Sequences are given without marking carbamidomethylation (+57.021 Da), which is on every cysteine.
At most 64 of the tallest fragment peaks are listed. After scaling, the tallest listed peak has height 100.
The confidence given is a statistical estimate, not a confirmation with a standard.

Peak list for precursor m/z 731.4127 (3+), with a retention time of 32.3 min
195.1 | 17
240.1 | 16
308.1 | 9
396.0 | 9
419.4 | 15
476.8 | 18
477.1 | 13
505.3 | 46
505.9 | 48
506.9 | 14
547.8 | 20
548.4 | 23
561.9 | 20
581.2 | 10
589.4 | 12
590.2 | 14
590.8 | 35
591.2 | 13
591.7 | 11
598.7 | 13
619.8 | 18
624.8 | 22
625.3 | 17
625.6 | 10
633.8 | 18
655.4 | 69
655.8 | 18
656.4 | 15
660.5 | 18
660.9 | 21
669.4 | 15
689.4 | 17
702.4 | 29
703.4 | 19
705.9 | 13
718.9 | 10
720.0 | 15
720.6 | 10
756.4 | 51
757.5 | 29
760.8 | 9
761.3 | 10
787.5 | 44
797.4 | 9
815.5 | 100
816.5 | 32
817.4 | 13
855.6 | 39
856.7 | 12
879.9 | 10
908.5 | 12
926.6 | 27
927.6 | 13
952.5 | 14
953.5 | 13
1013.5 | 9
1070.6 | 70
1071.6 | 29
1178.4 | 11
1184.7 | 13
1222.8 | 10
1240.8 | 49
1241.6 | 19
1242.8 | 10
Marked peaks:
b8++	476.8
b9++	505.3
b10++	561.9
b5+	589.4
b11++	590.8
b12++	633.8
y7+	655.4
b13-H2O++	660.5
b13++	669.4
y15++	689.4
b6+	702.4
b14++	718.9
y8+	756.4
y8+ iso1	757.5
b7+	815.5
b7+ iso1	816.5
y9+	855.6
y9+ iso1	856.7
y10-H2O+	908.5
y10+	926.6
y10+ iso1	927.6
b8+	952.5
y11+	1013.5
y12+	1070.6
y12+ iso1	1071.6
y14-H2O+	1222.8
y14+	1240.8
y14+ iso1	1241.6
Rank 1: RFDLGLLHGLGSAVTPAALAGR
Match probability: 0.99
Runners-up: none
Modified residues: none
Formula: C98H162N30O27
Calculated monoisotopic mass: 2191.2226 Da
Error: -2.9 ppm
Protein: Alpha-2-macroglobulin domain-containing protein (CHLRE_16g677765v5, A0A2K3CVV8)
Protein positions: 336-357
Order not shown by the fragments: R1-G5, P16-R22

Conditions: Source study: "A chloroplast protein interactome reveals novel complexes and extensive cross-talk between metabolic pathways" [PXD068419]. Derived from Chlamydomonas reinhardtii. Sample details: material: cells; genotype: expressing Venus-3xFLAG-tagged chloroplast protein; treatment: anti-FLAG affinity purification; medium: TP medium, air bubbling, 150 umol photons m-2 s-1 light; extract: FLAG pull-down eluate, in-gel tryptic digest. The proteins underwent trypsin digestion. Note that the instrument was Orbitrap Fusion Lumos. The fragment scans are low resolution (about ±0.5 m/z).